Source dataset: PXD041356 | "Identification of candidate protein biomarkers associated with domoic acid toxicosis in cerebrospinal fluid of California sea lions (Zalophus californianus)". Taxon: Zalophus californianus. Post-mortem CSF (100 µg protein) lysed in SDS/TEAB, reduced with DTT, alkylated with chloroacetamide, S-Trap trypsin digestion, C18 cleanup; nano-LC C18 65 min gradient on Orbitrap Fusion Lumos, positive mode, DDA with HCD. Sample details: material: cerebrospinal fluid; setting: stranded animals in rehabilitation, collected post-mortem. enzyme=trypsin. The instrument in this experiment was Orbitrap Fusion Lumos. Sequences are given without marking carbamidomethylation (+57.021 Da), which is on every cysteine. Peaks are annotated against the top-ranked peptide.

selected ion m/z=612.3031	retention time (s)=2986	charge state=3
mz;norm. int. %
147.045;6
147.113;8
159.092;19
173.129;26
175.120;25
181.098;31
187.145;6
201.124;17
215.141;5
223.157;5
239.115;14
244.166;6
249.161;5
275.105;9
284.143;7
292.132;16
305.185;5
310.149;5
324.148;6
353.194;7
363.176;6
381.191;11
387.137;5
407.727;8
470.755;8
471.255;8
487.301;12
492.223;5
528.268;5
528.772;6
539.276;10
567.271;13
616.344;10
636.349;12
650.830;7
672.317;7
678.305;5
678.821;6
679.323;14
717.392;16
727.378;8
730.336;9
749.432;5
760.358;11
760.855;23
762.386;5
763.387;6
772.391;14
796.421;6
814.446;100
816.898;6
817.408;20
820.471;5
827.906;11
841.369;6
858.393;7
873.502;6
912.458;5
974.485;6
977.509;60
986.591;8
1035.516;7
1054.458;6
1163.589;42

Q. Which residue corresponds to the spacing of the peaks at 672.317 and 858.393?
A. gap=186.076; residue=tryptophan (W); residue mass=186.079

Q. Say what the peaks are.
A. imm. W 159.092, y1+ 175.120, internal-TH 239.115, b2-NH3+ 275.105, b2+ 292.132, internal-HW 324.148, internal-AATH 381.191, y7++ 407.727, y4+ 487.301, y5+ 616.344, y10++ 650.830, b6+ 672.317, y6+ 717.392, y13-H2O++ 763.387, y13++ 772.391, y7+ 814.446, y14-NH3++ 827.906, b7-NH3+ 841.369, b7+ 858.393, y8+ 977.509, y9+ 1163.589

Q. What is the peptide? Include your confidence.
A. YQAATHWYPTELQAR
Posterior probability: 0.99

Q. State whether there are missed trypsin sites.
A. No missed cleavages.

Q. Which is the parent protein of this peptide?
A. glutathione transferase (LOC113913183, A0A6J2BPV8), residues 78 to 92.